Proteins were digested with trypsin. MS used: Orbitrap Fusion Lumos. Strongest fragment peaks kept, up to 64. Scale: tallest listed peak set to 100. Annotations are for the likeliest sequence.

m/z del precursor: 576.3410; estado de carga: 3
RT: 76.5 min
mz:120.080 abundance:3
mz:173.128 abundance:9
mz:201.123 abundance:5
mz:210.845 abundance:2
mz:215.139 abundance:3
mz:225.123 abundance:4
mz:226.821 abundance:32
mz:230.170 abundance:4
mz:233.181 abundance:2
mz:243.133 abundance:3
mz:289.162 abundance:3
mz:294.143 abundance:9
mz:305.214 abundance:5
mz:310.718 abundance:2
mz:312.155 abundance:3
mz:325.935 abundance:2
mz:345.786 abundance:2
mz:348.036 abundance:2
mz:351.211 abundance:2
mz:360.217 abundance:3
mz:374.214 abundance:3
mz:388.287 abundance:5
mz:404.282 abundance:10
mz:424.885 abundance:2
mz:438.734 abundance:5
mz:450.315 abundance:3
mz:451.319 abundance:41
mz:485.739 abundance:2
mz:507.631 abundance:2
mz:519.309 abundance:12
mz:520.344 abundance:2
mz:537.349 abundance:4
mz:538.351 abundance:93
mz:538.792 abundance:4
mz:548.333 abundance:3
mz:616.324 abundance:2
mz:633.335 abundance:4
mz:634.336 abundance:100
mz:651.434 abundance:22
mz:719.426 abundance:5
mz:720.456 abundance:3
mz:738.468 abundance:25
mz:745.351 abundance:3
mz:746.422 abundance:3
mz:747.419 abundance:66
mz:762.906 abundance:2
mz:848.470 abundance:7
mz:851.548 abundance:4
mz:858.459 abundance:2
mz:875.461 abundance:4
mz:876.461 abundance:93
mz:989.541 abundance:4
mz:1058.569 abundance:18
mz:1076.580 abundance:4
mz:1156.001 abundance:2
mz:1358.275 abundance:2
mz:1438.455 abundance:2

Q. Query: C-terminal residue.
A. K = lysine.

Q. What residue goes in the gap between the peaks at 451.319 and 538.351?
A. Difference 87.032, in line with serine (S) (residue mass 87.032).

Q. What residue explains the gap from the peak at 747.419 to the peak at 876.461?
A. The distance between the peaks is 129.042, which fits the residue mass of glutamate (E), 129.043.

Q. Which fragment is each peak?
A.
634.34  b3
538.35  y2
876.46  b5
747.42  b4
451.32  y1
738.47  y4
651.43  y3
1058.57  b7-H2O
519.31  b2
404.28  b1
173.13  int. LS-CO
848.47  a5
305.21  cleaved tag
201.12  int. LS
719.43  a4
225.12  int. IE-H2O
989.54  b6
851.55  y5
1076.58  b7
243.13  int. IE
720.46  y4-H2O
215.14  int. IE-CO
858.46  b5-H2O
616.32  b3-H2O
520.34  y2-H2O

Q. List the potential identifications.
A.
- (tmtpro)-VDDIELSLSK(tmtpro): 0.99